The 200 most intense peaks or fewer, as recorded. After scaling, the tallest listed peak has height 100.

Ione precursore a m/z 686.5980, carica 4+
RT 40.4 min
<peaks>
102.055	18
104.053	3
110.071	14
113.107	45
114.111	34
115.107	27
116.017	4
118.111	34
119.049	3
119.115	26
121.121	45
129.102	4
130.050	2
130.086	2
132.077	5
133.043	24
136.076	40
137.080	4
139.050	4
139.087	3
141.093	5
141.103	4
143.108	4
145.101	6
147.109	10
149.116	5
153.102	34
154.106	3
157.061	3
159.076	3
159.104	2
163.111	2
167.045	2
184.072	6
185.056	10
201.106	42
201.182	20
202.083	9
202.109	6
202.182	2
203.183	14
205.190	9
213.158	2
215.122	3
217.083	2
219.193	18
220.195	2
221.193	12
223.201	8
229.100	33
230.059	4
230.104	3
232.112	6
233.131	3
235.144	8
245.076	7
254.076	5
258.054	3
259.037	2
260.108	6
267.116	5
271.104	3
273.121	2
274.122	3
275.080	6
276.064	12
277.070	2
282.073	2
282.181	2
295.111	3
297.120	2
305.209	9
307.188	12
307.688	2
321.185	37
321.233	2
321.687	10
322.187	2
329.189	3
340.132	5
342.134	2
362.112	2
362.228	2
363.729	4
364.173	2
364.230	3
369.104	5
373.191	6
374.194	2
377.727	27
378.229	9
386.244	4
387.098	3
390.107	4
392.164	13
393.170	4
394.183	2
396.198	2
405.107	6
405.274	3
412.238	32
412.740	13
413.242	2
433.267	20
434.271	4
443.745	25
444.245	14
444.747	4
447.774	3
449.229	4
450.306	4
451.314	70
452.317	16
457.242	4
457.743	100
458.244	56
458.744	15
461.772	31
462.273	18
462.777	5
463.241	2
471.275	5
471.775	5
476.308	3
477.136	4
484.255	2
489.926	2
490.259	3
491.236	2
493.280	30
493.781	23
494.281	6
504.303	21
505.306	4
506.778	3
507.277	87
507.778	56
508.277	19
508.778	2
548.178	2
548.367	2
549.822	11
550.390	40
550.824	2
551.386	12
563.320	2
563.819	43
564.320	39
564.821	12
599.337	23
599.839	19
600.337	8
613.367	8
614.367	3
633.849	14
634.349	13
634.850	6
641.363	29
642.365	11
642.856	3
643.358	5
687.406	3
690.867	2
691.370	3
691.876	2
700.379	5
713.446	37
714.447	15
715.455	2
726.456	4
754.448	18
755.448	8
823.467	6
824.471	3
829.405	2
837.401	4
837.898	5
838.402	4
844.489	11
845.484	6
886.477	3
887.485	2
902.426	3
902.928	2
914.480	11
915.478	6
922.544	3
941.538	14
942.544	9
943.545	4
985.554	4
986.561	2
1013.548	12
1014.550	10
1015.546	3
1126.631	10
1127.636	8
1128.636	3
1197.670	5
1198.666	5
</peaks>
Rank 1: [iTRAQ8plex]-QAHLC[Carbamidomethyl]VLASNC[Carbamidomethyl]DEPMYVK[iTRAQ8plex] [confident]
Elemental formula: C104[13C]14H191N31[15N]2O35S3
Theoretical neutral mass: 2742.3753 Da
Matched intensity: 73%
Bonds covered: 15 of 17
Precursor neutral mass: 2742.363 Da
Assigned peaks:
mz,ion
451.314,y1
550.390,y2
713.446,y3
844.489,y4
941.538,y5
471.275,y5 2+
433.267,b1
504.303,b2
641.363,b3
321.185,b3 2+
754.448,b4
377.727,b4 2+
914.480,b5
457.743,b5 2+
1013.548,b6
507.277,b6 2+
1126.631,b7
563.819,b7 2+
1197.670,b8
599.337,b8 2+
642.856,b9 2+
837.401,b12 2+
449.229,b5-NH3 2+
633.849,b9-H2O 2+
690.867,b10-H2O 2+
691.370,b10-NH3 2+
405.274,a1
476.308,a2
613.367,a3
726.456,a4
886.477,a5
985.554,a6
159.076,internal AS
184.072,internal SN-H2O
201.106,internal PM-CO
202.083,internal SN
213.158,internal VL
217.083,internal DE-CO
229.100,internal PM
232.112,internal C[Carbamidomethyl]V-CO
245.076,internal DE
260.108,internal C[Carbamidomethyl]V
267.116,internal MY-CO
274.122,internal LC[Carbamidomethyl]
275.080,internal NC[Carbamidomethyl]
276.064,internal C[Carbamidomethyl]D
295.111,internal MY
322.187,internal AHL
362.112,internal SNC[Carbamidomethyl]
373.191,internal LC[Carbamidomethyl]V
387.098,internal C[Carbamidomethyl]DE-H2O
390.107,internal NC[Carbamidomethyl]D
392.164,internal PMY
405.107,internal C[Carbamidomethyl]DE
477.136,internal SNC[Carbamidomethyl]D
102.055,imm(E)
104.053,imm(M)
110.071,imm(H)
133.043,imm(C(cam))
136.076,imm(Y)
305.209,intact tag
113.107,tag reporter
114.111,tag reporter
115.107,tag reporter
118.111,tag reporter
119.115,tag reporter
121.121,tag reporter
137.080,imm(Y) 13C
202.109,internal PM-CO 13C
230.104,internal PM 13C
277.070,internal C[Carbamidomethyl]D 13C
321.687,b3 2+ 13C
374.194,internal LC[Carbamidomethyl]V 13C
378.229,b4 2+ 13C
393.170,internal PMY 13C
434.271,b1 13C
452.317,y1 13C
458.244,b5 2+ 13C
458.744,b5 2+ 13C2
471.775,y5 2+ 13C
505.306,b2 13C
507.778,b6 2+ 13C
508.277,b6 2+ 13C2
508.778,b6 2+ 13C3
564.320,b7 2+ 13C
564.821,b7 2+ 13C2
599.839,b8 2+ 13C
600.337,b8 2+ 13C2
614.367,a3 13C
634.349,b9-H2O 2+ 13C
634.850,b9-H2O 2+ 13C2
642.365,b3 13C
691.876,b10-NH3 2+ 13C
714.447,y3 13C
715.455,y3 13C2
755.448,b4 13C
837.898,b12 2+ 13C
838.402,b12 2+ 13C2
887.485,a5 13C
915.478,b5 13C
942.544,y5 13C
943.545,y5 13C2
986.561,a6 13C
1014.550,b6 13C
1015.546,b6 13C2
1127.636,b7 13C
1128.636,b7 13C2
1198.666,b8 13C

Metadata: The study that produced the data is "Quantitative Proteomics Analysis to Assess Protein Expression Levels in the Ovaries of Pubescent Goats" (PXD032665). Sampled organism(s): Capra hircus. Experimental condition: strain: Anhui white goat; material: ovary; itraq mix: prepubertal and pubertal ovaries. Proteins were subjected to digestion with trypsin. Source instrument: Q Exactive HF.